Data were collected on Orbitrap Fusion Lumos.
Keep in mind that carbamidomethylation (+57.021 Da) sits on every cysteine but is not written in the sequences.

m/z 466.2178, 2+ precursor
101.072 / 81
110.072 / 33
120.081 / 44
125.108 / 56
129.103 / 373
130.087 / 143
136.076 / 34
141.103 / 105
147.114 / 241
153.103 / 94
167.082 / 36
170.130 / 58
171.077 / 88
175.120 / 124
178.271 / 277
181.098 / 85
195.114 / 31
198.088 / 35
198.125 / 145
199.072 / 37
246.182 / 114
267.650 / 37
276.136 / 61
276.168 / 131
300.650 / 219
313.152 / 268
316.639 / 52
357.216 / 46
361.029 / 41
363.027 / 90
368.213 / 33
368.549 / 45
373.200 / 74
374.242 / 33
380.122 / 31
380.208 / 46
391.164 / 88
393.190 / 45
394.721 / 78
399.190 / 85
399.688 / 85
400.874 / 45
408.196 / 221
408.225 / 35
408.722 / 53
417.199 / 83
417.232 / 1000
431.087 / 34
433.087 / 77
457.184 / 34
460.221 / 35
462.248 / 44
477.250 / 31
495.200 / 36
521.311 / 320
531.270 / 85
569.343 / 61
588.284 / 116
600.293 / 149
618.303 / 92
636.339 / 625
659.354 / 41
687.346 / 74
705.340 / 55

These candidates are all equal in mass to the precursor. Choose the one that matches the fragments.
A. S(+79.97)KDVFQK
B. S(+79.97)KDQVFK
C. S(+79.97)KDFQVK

C, peptide S(+79.97)KDFQVK. In terms of matched b and y ions, the counts are 3 for A, 3 for B and 5 for C.

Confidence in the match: 0.99
Interpreted peaks:
Q immonium 101.072
F immonium 120.081
y1-H2O 129.103
y1-NH3 130.087
y1 147.114
b2-H3PO4 198.125
y2 246.182
int(FQ) 276.136
b3-H3PO4 313.152
y3-NH3 357.216
y3 374.242
int(DFQ) 391.164
precursor-H3PO4^2 417.232
b4-H3PO4 460.221
y4 521.311
b5-H3PO4 588.284
y5 636.339
b6-H3PO4 687.346